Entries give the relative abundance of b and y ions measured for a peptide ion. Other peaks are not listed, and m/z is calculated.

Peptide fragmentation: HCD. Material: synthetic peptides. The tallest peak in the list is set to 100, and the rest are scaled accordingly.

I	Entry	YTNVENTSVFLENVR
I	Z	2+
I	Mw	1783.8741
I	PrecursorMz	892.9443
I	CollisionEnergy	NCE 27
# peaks
• 175.119/13 y1+
• 265.118/18 b2+
• 274.187/5 y2+
• 379.161/50 b3+
• 388.230/26 y3+
• 478.230/32 b4+
• 517.273/30 y4+
• 607.272/15 b5+
• 630.357/31 y5+
• 721.315/5 b6+
• 777.425/74 y6+
• 811.413/3 y14++
• 822.363/5 b7+
• 876.494/28 y7+
• 963.526/53 y8+
• 1064.573/41 y9+
• 1178.616/74 y10+
• 1268.616/4 b11+
• 1307.659/100 y11+
• 1406.727/19 y12+
• 1520.770/11 y13+

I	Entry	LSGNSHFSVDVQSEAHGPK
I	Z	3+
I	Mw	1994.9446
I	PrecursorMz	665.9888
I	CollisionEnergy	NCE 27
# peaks
• 201.123/24 b2+
• 244.166/6 y2+
• 301.187/18 y3+
• 363.182/14 y7++
• 372.188/3 b4+
• 415.693/2 b8++
• 427.212/14 y8++
• 438.246/9 y4+
• 459.220/5 b5+
• 476.746/23 y9++
• 509.283/12 y5+
• 522.741/48 b10++
• 534.259/13 y10++
• 572.275/9 b11++
• 583.794/4 y11++
• 596.279/7 b6+
• 627.310/7 y12++
• 636.304/9 b12++
• 638.326/19 y6+
• 679.820/3 b13++
• 700.844/9 y13++
• 725.358/100 y7+
• 743.347/6 b7+
• 744.342/4 b14++
• 769.373/10 y14++
• 812.889/12 y15++
• 830.379/9 b8+
• 848.390/7 b16++
• 853.416/46 y8+
• 869.911/7 y16++
• 876.900/5 b17++
• 898.422/43 y17++
• 929.448/7 b9+
• 941.938/48 y18++
• 952.485/8 y9+
• 1044.474/53 b10+
• 1067.512/11 y10+
• 1143.543/22 b11+
• 1253.612/3 y12+

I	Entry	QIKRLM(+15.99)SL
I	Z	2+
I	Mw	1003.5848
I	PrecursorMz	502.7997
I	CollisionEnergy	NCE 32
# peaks
• 132.102/28 y1+
• 219.134/57 y2+
• 242.150/6 b2+
• 366.169/8 y3+
• 382.228/8 y6++
• 393.736/4 b6++
• 437.252/46 b7++
• 438.770/11 y7++
• 526.346/6 b4+
• 635.354/27 y5+
• 639.430/4 b5+
• 763.449/100 y6+
• 876.534/12 y7+

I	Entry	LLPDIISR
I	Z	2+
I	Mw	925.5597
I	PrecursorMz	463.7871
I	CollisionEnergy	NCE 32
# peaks
• 175.119/5 y1+
• 227.175/9 b2+
• 262.151/5 y2+
• 350.703/71 y6++
• 375.235/16 y3+
• 407.245/1 y7++
• 439.255/2 b4+
• 488.319/46 y4+
• 603.346/54 y5+
• 700.399/100 y6+
• 813.483/2 y7+

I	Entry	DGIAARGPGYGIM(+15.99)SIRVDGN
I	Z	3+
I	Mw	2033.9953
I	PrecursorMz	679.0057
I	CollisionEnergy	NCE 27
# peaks
• 133.061/43 y1+
• 173.056/11 b2+
• 190.082/11 y2+
• 286.140/30 b3+
• 305.109/4 y3+
• 357.177/13 b4+
• 404.178/4 y4+
• 428.214/2 b5+
• 454.219/13 y8++
• 479.741/4 b10++
• 508.251/15 b11++
• 510.761/11 y9++
• 539.271/6 y10++
• 560.279/17 y5+
• 564.793/17 b12++
• 584.315/9 b6+
• 638.311/9 b13++
• 641.337/13 b7+
• 673.363/45 y6+
• 760.395/45 y7+
• 795.411/15 b9+
• 804.402/15 y15++
• 816.420/11 b16++
• 839.920/26 y16++
• 865.954/11 b17++
• 875.439/100 y17++
• 907.430/55 y8+
• 923.467/15 b18++
• 951.978/13 b19++
• 958.474/13 b10+
• 1015.496/43 b11+
• 1077.536/11 y10+
• 1128.580/15 b12+

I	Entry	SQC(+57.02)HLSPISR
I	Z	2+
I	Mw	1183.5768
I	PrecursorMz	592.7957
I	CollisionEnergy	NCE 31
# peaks
• 175.119/13 y1+
• 216.098/37 b2+
• 262.151/7 y2+
• 376.129/21 b3+
• 405.235/26 y7++
• 472.288/48 y4+
• 485.250/58 y8++
• 513.187/26 b4+
• 549.280/5 y9++
• 559.320/100 y5+
• 626.271/27 b5+
• 672.404/74 y6+
• 713.304/19 b6+
• 809.463/62 y7+
• 923.440/2 b8+
• 969.493/54 y8+
• 1010.472/3 b9+

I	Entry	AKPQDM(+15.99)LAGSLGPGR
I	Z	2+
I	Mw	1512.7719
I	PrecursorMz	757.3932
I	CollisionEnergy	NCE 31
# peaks
• 175.119/1 y1+
• 200.139/3 b2+
• 329.193/3 y3+
• 386.215/6 y4+
• 499.299/2 y5+
• 540.278/2 b5+
• 586.331/2 y6+
• 609.301/2 y12++
• 643.352/12 y7+
• 657.827/100 y13++
• 714.389/11 y8+
• 721.875/3 y14++
• 827.473/5 y9+
• 974.509/4 y10+
• 1089.536/8 y11+
• 1217.594/2 y12+
• 1314.647/7 y13+

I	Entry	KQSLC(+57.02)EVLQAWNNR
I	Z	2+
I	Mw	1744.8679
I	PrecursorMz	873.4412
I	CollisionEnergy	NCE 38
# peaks
• 175.119/52 y1+
• 257.161/30 b2+
• 289.162/14 y2+
• 344.193/13 b3+
• 403.205/23 y3+
• 457.277/6 b4+
• 589.284/54 y4+
• 660.321/54 y5+
• 746.350/8 b6+
• 788.380/62 y6+
• 845.419/17 b7+
• 901.464/100 y7+
• 1000.532/69 y8+
• 1129.575/58 y9+
• 1289.606/93 y10+
• 1402.690/35 y11+
• 1489.722/83 y12+
• 1617.780/10 y13+